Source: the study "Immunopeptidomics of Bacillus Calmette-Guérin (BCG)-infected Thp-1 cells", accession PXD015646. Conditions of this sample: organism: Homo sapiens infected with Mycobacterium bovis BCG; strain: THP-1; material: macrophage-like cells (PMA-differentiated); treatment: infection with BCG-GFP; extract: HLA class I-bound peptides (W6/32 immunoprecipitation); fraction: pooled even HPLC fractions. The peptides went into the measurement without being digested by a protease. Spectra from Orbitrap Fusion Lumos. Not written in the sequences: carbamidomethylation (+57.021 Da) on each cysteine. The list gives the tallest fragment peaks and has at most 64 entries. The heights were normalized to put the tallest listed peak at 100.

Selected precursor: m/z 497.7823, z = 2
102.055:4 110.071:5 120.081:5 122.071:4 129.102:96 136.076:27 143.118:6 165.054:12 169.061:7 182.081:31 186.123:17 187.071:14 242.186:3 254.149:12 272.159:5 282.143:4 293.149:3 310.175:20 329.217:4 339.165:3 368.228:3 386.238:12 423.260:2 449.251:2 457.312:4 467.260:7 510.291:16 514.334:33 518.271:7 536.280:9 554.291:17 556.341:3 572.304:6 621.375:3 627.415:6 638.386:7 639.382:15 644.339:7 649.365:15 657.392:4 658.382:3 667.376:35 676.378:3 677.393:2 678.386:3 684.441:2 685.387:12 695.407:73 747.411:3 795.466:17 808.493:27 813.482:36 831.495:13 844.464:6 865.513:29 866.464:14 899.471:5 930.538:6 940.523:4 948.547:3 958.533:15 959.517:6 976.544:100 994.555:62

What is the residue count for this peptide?
Length: 9 residues.

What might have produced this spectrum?
EGIGKSLKY (0.99)

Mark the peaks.
a1 at 102.055, imm Y at 136.076, b2-H2O at 169.061, y1 at 182.081, internal GK at 186.123, b2 at 187.071, internal LK at 242.186, a3 at 272.159, b3-H2O at 282.143, y2-NH3 at 293.149, y2 at 310.175, internal KSL at 329.217, b4-H2O at 339.165, internal IGKS at 386.238, y3 at 423.260, internal KSLK at 457.312, b5-H2O at 467.260, y4 at 510.291, b6-H2O at 554.291, b6 at 572.304, y5 at 638.386, a7 at 657.392, b7-H2O at 667.376, y6-H2O at 677.393, y6-NH3 at 678.386, b7 at 685.387, y6 at 695.407, b8-H2O at 795.466, y7 at 808.493, b8 at 813.482, y8 at 865.513, prec at 994.555

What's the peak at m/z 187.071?
That peak, m/z 187.071, is b2: the first 2 residues (EG), charge 1+.

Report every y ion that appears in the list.
y1, y2, y3, y4, y5, y6, y7 and y8.